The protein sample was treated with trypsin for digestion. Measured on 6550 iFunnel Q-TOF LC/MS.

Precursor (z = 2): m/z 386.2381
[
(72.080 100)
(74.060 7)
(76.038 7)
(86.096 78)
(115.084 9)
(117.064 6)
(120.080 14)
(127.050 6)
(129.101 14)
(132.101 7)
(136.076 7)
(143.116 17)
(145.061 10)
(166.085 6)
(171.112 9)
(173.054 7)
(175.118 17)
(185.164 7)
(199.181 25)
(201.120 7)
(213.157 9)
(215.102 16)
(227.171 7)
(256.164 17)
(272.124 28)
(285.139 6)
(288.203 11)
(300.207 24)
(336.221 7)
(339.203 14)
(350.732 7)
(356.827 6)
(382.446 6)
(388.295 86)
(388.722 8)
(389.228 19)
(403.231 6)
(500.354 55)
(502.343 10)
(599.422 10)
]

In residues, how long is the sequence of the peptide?
The peptide has 7 residues.

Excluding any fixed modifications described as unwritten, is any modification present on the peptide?
No, none.

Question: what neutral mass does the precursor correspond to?
Neutral mass = 2 × (m/z − 1.00728) = 770.462 Da.

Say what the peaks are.
72.080 immonium V, 86.096 immonium L/I, 145.061 a2, 173.054 b2, 175.118 y1, 185.164 int VI-CO, 213.157 int VI, 215.102 int DV, 272.124 b3, 288.203 y2, 500.354 y4, 599.422 y5

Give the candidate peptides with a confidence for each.
GDVIVIR (0.90)

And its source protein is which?
Dihydroxy-acid dehydratase (ilvD, G4T1P9), residues 434 to 440.

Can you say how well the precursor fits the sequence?
We calculate m/z 386.2398, so the error is -4.4 ppm.